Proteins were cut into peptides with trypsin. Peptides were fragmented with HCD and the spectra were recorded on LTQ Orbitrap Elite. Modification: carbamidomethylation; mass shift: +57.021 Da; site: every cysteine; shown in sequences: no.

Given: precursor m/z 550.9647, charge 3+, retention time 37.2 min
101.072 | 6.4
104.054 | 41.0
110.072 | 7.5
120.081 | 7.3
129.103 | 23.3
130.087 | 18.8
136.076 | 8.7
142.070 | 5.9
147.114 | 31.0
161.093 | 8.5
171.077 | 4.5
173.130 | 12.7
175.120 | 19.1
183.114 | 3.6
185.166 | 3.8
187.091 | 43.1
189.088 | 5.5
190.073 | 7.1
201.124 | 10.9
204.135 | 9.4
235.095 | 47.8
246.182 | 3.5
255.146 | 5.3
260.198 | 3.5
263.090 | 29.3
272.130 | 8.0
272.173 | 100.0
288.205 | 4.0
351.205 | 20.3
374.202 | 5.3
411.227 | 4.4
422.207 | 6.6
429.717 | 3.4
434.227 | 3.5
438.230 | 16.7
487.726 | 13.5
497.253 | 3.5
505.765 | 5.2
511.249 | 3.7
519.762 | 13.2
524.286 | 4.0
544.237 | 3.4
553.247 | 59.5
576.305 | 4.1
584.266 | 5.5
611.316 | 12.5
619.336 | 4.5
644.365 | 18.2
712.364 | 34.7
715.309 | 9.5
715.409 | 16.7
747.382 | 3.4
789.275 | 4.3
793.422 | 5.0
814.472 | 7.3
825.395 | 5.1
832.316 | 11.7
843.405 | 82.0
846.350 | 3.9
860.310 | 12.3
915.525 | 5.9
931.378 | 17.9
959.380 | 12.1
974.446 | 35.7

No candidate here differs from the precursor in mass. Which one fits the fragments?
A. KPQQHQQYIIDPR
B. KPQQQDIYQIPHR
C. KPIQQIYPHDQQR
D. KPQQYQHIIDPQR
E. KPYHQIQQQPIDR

A.

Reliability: 0.99
Interpreted peaks: y1 (175.120); y2 (272.173); b5 (619.336); b6++ (374.202); b7++ (438.230); b8++ (519.762); b9++ (576.305); y2-NH3 (255.146); b7-NH3++ (429.717); b8-NH3++ (511.249); Imm-Q (101.072); Imm-H (110.072); Imm-Y (136.076)